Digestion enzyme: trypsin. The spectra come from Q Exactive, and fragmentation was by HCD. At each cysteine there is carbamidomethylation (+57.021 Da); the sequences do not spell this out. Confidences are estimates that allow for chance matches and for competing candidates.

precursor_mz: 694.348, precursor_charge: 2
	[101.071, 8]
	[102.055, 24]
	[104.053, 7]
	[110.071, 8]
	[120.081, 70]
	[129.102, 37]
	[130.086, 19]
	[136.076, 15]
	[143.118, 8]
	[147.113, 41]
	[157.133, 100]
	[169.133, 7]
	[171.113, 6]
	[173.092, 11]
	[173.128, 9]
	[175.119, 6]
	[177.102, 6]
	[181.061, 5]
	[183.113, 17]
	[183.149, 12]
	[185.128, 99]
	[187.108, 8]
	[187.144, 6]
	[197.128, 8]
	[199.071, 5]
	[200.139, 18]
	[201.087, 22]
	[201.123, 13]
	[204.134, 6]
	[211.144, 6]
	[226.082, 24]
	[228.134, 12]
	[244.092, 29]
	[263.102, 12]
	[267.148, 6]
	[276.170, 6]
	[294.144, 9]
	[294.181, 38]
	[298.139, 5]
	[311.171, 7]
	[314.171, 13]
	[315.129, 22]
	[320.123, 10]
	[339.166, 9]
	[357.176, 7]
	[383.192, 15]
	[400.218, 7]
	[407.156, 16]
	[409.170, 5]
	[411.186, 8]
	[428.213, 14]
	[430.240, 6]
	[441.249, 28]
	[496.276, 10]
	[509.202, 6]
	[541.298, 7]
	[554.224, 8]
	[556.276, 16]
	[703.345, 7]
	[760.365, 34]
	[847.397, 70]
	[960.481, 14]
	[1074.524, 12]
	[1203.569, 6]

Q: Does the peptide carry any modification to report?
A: No modification to report.

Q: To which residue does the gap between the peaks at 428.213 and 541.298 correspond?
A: A difference of 113.085 is observed; it matches leucine or isoleucine (L/I), residue mass 113.084.

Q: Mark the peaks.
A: 147.113 = y1, 294.181 = y2, 441.249 = y3, 556.276 = y4, 703.345 = y5, 760.365 = y6, 847.397 = y7, 960.481 = y8, 1074.524 = y9, 1203.569 = y10, 185.128 = b2, 314.171 = b3, 428.213 = b4, 541.298 = b5, 129.102 = y1-H2O, 130.086 = y1-NH3, 276.170 = y2-H2O, 411.186 = b4-NH3, 157.133 = a2, 400.218 = a4, 173.092 = int(AE-CO), 173.128 = int(LS-CO), 183.113 = int(LS-H2O), 200.139 = int(NL-CO), 201.087 = int(AE), 201.123 = int(LS), 226.082 = int(EN-H2O), 228.134 = int(NL), 244.092 = int(EN), 263.102 = int(FD), 315.129 = int(AEN), 320.123 = int(GFD), 339.166 = int(ENL-H2O), 357.176 = int(ENL), 407.156 = int(SGFD), 102.055 = E immonium, 120.081 = F immonium

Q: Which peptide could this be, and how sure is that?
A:
#1 LAENLSGFDFFK (0.99)

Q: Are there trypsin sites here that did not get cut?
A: No site was missed.

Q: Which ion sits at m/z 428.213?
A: m/z 428.213, ion b4, the first 4 residues (LAEN), charge 1+.

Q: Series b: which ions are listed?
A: b2, b3, b4 and b5.

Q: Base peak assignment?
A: The peak at m/z 157.133 is the ion a2, which here means the first 2 residues (LA), charge 1+, minus CO.